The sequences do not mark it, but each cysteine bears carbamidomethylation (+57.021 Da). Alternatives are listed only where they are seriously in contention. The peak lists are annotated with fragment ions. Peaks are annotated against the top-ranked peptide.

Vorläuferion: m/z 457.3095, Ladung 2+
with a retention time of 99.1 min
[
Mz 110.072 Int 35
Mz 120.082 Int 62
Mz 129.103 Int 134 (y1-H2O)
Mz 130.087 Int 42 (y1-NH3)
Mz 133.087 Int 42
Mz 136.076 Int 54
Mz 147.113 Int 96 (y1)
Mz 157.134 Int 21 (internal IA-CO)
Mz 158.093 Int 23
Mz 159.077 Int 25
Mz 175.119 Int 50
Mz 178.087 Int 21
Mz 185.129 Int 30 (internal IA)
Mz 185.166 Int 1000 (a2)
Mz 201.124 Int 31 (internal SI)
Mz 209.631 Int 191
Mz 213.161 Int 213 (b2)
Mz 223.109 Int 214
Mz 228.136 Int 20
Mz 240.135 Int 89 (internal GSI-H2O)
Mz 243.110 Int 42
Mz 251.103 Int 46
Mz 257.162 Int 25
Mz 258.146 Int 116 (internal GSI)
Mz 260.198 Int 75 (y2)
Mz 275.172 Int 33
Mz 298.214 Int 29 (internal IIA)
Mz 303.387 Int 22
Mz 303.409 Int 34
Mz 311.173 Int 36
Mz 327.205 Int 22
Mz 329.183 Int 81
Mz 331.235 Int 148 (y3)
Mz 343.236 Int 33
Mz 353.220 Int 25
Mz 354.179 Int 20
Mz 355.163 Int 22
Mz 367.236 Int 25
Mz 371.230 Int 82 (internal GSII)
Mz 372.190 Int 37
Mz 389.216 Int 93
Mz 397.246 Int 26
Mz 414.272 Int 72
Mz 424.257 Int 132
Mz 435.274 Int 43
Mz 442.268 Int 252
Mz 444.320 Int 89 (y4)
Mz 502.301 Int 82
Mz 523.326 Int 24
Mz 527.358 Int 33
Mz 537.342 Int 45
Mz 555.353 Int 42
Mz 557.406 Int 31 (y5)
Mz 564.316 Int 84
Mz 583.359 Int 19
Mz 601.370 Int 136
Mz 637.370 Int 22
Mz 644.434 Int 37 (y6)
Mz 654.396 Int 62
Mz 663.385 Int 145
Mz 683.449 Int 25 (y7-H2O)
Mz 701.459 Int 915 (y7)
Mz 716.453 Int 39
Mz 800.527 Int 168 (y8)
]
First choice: LVGSIIAIK
Certainty: 99%
Monoisotopic mass: 912.6008 Da
Mass error: +4.0 ppm
Intensity explained: 57%
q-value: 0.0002

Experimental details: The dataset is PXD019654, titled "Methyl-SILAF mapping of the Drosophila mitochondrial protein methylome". Taxon: Drosophila melanogaster. Enzyme used for proteolysis: trypsin. Precursors were fragmented using HCD.